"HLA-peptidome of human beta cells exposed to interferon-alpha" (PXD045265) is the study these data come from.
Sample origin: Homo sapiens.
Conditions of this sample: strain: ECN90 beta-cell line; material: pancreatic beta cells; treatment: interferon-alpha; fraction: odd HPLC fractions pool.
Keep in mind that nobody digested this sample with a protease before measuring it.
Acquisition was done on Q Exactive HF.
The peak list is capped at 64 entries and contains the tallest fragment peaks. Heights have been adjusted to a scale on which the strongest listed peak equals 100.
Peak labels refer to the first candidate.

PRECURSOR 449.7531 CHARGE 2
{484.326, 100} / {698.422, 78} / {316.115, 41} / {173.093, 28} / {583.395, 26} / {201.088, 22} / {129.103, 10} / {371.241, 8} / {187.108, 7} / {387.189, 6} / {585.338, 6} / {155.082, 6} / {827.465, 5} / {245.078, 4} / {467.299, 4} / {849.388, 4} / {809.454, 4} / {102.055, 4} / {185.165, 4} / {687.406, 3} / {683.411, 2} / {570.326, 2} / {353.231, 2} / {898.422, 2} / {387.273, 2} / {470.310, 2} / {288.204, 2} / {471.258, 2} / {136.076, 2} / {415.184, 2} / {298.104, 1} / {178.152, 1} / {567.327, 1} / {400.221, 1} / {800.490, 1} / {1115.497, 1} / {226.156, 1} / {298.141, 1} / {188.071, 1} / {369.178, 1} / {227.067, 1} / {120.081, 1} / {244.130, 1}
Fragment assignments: y2 +RI (288.20), y3 +V (387.27), y4 +P (484.33), y5 +V (583.40), y6 +D (698.42), y7 +E (827.47), b2 +AE (201.09), b3 +D (316.12), b4 +V (415.18), y4-NH3 (467.30), y7-H2O (809.45), b3-H2O (298.10), a2 (173.09), a4 (387.19), int(ED-H2O) (227.07), int(ED) (245.08), int(PVR) (353.23), imm(E) (102.06)
Peptide call: AEDVPVRI (high)
Modified residues: none
Precursor error: -0.4 ppm
Explained intensity: 82%
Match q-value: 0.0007